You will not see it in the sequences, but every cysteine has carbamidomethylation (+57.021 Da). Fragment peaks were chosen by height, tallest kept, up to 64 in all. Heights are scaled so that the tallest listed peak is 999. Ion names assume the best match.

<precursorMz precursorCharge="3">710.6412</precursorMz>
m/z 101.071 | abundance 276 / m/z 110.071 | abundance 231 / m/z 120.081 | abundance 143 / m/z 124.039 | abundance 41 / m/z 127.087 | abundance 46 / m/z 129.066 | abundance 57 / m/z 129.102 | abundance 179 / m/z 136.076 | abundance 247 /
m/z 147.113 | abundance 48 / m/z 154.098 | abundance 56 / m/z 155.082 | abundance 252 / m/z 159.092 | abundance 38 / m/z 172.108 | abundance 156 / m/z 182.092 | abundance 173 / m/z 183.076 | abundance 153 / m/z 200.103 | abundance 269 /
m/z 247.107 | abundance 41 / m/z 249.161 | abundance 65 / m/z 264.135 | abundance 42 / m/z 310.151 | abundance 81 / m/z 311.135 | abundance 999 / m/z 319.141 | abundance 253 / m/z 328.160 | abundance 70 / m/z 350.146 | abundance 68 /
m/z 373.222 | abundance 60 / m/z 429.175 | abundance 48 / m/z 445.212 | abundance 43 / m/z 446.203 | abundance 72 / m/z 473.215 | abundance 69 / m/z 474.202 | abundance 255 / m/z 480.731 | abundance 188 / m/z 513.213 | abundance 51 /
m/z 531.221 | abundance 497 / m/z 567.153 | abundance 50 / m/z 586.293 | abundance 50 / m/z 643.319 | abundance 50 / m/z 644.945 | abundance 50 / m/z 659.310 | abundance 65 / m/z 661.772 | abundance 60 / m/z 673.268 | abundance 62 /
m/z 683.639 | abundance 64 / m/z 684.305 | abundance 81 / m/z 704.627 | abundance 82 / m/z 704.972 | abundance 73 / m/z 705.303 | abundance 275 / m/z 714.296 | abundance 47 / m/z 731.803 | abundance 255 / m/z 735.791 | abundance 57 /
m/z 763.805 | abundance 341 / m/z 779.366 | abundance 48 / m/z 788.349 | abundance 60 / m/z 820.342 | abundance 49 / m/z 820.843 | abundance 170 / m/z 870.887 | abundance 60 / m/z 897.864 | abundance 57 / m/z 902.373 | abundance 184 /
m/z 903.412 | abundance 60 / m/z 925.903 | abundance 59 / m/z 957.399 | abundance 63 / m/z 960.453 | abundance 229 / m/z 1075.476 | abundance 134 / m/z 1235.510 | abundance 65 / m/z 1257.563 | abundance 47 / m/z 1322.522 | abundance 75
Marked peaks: y2 at 319.141, y4 at 531.221, y5 at 659.310, y8 at 960.453, y8^2 at 480.731, y9 at 1075.476, y10 at 1235.510, y11 at 1322.522, y11^2 at 661.772, y13^2 at 763.805, y14^2 at 820.342, b2 at 200.103, b3 at 328.160, y4-18 at 513.213, y13-64^2 at 731.803, y14-64^2 at 788.349, y16-17^2 at 957.399, b2-18 at 182.092, b2-17 at 183.076, b3-18 at 310.151, b3-17 at 311.135, b4-18 at 473.215, b4-17 at 474.202, b5-18 at 586.293, b6-18 at 643.319, b16-17^2 at 897.864, a1 at 101.071, a2 at 172.108, precursor-18^3 at 704.627, precursor-17^3 at 704.972, internal-GP-28 at 127.087, internal-GP at 155.082, internal-PDH at 350.146, internal-PFK at 373.222, immonium H at 110.071, immonium F at 120.081, immonium Y at 136.076
Leading candidate: QAQYLGM[Oxidation]SCDGPFKPDHY
Confidence in the match: 99%
PTMs: oxidation on M7
Monoisotopic mass: 2128.8983 Da
Precursor mass error: +1.6 ppm
Explained intensity: 75%
Bond coverage: 11 of 17
Protein match: Adenosylhomocysteinase (AHCY, P23526)
Location: 413-430
Protein's organism: Homo sapiens
Neutral mass: 2128.902 Da
Stretches of unproven order: Q1-A2, G6-M7, G11-F13, P15-D16, H17-Y18

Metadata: Organism(s): Homo sapiens. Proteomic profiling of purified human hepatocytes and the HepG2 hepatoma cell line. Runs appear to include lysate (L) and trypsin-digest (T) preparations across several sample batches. Recorded for this sample: method: Q Exactive, LC-MS/MS. Peptide fragmentation: HCD.